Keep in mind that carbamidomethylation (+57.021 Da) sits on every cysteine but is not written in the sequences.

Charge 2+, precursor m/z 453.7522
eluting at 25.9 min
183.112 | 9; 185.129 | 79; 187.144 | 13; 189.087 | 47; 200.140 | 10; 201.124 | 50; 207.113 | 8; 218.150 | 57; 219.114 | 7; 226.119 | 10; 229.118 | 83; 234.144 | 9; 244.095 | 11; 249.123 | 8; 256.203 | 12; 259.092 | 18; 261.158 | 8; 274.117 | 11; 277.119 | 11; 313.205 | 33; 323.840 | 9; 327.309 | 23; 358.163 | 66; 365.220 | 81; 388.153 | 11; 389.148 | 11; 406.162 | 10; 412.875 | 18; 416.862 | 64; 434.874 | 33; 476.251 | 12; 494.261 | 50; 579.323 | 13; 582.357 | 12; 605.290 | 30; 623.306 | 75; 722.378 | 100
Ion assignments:
- y2, 218.150
- y3, 365.220
- y4, 494.261
- y5, 623.306
- y6, 722.378
- b2, 185.129
- y2-H2O, 200.140
- y2-NH3, 201.124
- y4-H2O, 476.251
- y5-H2O, 605.290
- a3, 256.203
- internal-FA, 219.114
- internal-VE, 229.118
- internal-EF-CO, 249.123
- internal-EE, 259.092
- internal-EF, 277.119
- internal-VEE, 358.163
- internal-EEF-H2O, 388.153
- internal-EEF, 406.162
Proposed peptide: ALVEEFAK (prob. 0.98)
Chemical formula: C42H67N9O13; Monoisotopic mass: 905.4858 Da; Intensity explained: 69%; Bonds covered: 5 of 7; Neutral mass: 905.490 Da; Residues whose order the peaks leave open: A1-L2, A7-K8

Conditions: Protease: trypsin. Acquisition: HCD on Q Exactive.